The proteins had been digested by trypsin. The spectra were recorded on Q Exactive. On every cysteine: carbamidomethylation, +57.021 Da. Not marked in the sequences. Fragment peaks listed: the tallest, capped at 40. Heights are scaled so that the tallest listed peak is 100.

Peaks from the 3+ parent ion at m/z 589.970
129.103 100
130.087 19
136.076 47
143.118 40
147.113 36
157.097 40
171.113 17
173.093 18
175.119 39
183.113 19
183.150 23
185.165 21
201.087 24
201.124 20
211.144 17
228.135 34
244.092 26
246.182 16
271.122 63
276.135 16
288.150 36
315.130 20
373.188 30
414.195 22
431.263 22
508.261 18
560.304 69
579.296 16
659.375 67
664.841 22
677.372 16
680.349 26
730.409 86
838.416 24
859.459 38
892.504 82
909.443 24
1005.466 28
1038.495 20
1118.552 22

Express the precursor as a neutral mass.
That works out to 1766.888 Da: (m/z − 1.00728) × 3.

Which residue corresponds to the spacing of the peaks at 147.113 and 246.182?
It works out to 99.069, which fits valine (V) (residue mass 99.068).

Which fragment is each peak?
- 147.113: y1 +K
- 246.182: y2 +V
- 431.263: y4 +NA
- 560.304: y5 +E
- 659.375: y6 +V
- 730.409: y7 +A
- 859.459: y8 +E
- 508.261: b4
- 579.296: b5 +A
- 680.349: b6 +T
- 838.416: b8 +TG
- 909.443: b9 +A
- 1038.495: b10 +E
- 129.103: y1-H2O
- 130.087: y1-NH3
- 315.130: ENA internal

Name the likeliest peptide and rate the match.
* KTMFATTGAEAVENAVK (0.99)

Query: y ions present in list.
y1, y2, y4, y5, y6, y7 and y8.